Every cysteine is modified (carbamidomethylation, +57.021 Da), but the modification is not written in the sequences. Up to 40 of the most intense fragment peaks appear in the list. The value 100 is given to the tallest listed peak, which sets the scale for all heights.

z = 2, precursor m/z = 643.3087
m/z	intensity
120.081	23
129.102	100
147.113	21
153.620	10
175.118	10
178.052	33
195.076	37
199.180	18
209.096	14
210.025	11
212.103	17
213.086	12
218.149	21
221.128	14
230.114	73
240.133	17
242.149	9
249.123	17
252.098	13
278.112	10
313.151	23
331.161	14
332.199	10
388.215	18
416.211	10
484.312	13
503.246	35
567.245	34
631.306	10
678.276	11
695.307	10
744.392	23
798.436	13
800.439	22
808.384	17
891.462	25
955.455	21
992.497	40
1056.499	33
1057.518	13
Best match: TQTFLQSM[Oxidation]DAK (prob. 99%)
Molecular formula: C54H88N14O20S
Error: +0.7 ppm
Bonds covered: 7 of 10
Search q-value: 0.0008
Assigned peaks: y1 (147.113), y2 (218.149), y5 (567.245), y6 (695.307), y7 (808.384), y8 (955.455), y9 (1056.499), b2 (230.114), b3 (331.161), y1-H2O (129.102), y4-CH4SO (416.211), y5-CH4SO (503.246), y6-CH4SO (631.306), y6-NH3 (678.276), y7-CH4SO (744.392), y8-CH4SO (891.462), b2-H2O (212.103), b2-NH3 (213.086), b3-H2O (313.151), imm(F) (120.081)

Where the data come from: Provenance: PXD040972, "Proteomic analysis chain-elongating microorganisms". Recorded for this sample: organism: Clostridium kluyveri-dominated enrichment culture; material: cell pellet; medium: mineral medium. The peptides result from digestion with trypsin. Measured on Q Exactive (HCD).